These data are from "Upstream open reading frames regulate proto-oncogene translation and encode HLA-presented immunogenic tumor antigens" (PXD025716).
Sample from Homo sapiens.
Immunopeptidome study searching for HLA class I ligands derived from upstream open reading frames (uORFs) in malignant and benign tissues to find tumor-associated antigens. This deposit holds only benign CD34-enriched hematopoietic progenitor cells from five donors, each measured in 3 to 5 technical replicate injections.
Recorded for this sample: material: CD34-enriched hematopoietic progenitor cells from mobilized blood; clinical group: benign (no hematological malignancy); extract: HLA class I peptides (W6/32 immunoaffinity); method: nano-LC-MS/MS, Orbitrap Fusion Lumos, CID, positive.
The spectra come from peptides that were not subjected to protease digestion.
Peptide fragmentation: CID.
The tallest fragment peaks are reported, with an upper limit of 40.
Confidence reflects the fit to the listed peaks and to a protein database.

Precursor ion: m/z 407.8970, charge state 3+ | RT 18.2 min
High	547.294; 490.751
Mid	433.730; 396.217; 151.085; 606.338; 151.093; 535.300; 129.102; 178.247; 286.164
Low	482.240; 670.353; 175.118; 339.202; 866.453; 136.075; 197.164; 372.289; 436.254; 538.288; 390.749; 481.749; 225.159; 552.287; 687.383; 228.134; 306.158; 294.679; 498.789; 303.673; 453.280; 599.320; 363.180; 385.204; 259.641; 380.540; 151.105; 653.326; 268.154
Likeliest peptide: KLNPYAKTMR
ID confidence: 0.99
Could also be: none
Modifications: none | Error: -0.6 ppm | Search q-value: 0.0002 | Protein: Large ribosomal subunit protein uL4 (RPL4, P36578) | Position in protein: 327-336 | Residues the ladder does not order: K7-T8
Annotation: 175.118 -> y1 +R, 306.158 -> y2 +M, 535.300 -> y4 +KT, 268.154 -> y4^2, 606.338 -> y5 +A, 303.673 -> y5^2, 385.204 -> y6^2 +Y, 866.453 -> y7 +P, 433.730 -> y7^2, 490.751 -> y8^2 +N, 547.294 -> y9^2 +L, 453.280 -> b4, 687.383 -> b6 +YA, 259.641 -> y4-17^2, 481.749 -> y8-18^2, 482.240 -> y8-17^2, 538.288 -> y9-18^2, 225.159 -> b2-17, 339.202 -> b3-17, 436.254 -> b4-17, 599.320 -> b5-17, 670.353 -> b6-17, 228.134 -> int LN, 136.075 -> Imm-Y